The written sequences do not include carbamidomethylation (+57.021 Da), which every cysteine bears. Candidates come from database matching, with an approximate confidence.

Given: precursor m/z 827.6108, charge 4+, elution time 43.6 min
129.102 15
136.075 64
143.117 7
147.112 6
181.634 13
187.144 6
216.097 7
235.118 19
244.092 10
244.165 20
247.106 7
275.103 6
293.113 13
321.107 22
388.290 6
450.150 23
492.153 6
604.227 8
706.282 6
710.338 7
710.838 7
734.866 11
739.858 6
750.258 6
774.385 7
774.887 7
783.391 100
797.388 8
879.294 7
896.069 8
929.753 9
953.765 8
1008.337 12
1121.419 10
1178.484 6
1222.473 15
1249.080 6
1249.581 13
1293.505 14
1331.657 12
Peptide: [Formyl]-EYEATLEECCAKDDPHACYSTVFDKLK
Conf.: 35%
Precursor neutral mass: 3306.414 Da
Peak annotations:
y1-H2O 129.10
imm Y 136.08
y1 147.11
internal PH 235.12
a2 293.11
b2 321.11
y3 388.29
b3 450.15
b5-H2O 604.23
y12++ 734.87
y13-H2O++ 774.39
y13-H2O++ isotope 774.89
y13++ 783.39
y22+++ 896.07
y23+++ 929.75
y11 1331.66

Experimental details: The sample was sourced from Mus musculus. Conditions of this sample: material: keratinocytes; genotype: Cre-inducible TurboID-MAP3K1 transgenic. Peptides were produced with trypsin as the protease. How were the spectra acquired? On Orbitrap Eclipse, using HCD.